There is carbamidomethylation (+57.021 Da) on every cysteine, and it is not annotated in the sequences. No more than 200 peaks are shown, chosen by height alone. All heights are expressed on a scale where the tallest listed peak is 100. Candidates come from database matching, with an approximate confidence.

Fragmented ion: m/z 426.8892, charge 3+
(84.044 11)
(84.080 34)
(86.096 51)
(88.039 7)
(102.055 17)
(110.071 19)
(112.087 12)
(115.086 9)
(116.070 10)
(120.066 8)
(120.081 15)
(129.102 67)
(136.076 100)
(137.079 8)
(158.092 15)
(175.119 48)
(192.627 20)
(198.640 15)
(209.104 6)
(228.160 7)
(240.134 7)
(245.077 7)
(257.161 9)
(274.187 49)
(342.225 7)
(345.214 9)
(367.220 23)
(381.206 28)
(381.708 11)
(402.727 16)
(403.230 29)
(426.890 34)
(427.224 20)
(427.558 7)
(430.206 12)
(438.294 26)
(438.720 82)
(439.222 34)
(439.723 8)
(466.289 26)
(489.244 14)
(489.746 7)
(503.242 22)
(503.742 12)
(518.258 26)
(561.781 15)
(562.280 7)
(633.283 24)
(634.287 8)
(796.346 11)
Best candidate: RARVYDDEVR, 99%
Formula: C53H87N19O18
Mass error: -1.5 ppm
Intensity explained: 70%
Neutral mass: 1277.646 Da
Order taken from the database: A2-R3
Peak identities:
E-H2O immonium: 84.04
D immonium: 88.04
E immonium: 102.06
R-NH3 immonium: 112.09
Y immonium: 136.08
Y immonium isotope: 137.08
y1-NH3: 158.09
y1: 175.12
b3++: 192.63
internal DE: 245.08
y2-NH3: 257.16
y2: 274.19
b3-NH3: 367.22
b6++: 381.21
b6++ isotope: 381.71
y3: 403.23
p+++: 426.89
p+++ isotope: 427.22
p+++ 2nd isotope: 427.56
b7-NH3++: 430.21
b7++: 438.72
b7++ isotope: 439.22
b7++ 2nd isotope: 439.72
b4-NH3: 466.29
b8++: 503.24
b8++ isotope: 503.74
y4: 518.26
y9++: 561.78
y9++ isotope: 562.28
y5: 633.28
y5 isotope: 634.29
y6: 796.35

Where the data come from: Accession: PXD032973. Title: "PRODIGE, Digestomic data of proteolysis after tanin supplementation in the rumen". Species sampled: Medicago x varia. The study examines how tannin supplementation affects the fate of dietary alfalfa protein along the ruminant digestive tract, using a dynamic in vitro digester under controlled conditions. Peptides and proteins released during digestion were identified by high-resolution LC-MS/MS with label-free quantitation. The analysis was done without digesting the sample with a protease.